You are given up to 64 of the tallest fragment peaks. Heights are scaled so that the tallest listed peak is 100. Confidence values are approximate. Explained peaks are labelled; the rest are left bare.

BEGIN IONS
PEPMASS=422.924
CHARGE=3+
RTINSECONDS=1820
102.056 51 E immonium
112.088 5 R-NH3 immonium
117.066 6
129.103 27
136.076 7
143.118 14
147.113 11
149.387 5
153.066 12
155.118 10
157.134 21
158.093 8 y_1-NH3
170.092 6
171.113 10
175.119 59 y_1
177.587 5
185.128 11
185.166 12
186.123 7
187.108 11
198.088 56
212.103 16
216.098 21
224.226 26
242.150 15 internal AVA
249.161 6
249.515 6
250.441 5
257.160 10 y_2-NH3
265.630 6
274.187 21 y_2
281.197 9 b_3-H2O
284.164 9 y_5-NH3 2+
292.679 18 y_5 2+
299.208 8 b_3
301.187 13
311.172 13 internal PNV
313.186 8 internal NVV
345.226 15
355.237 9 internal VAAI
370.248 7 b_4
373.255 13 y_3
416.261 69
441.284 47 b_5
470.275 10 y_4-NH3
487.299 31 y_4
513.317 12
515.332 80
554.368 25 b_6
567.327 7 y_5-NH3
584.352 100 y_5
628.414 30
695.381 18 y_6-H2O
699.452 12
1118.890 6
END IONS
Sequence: KAVAAIEPNVVR (0.99)
Molecular formula: C56H99N17O16 | Calculated monoisotopic mass: 1265.7456 Da | Matched intensity: 47% | Backbone bonds with an ion: 9 of 11 | Precursor neutral mass: 1265.750 Da | Order not shown by the fragments: K1-V3

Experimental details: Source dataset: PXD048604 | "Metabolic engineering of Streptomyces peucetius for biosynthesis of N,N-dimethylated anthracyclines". Organism: Streptomyces peucetius subsp. caesius. Cleavage enzyme: trypsin. For these measurements the instrument was Q Exactive HF and fragmentation was done by HCD.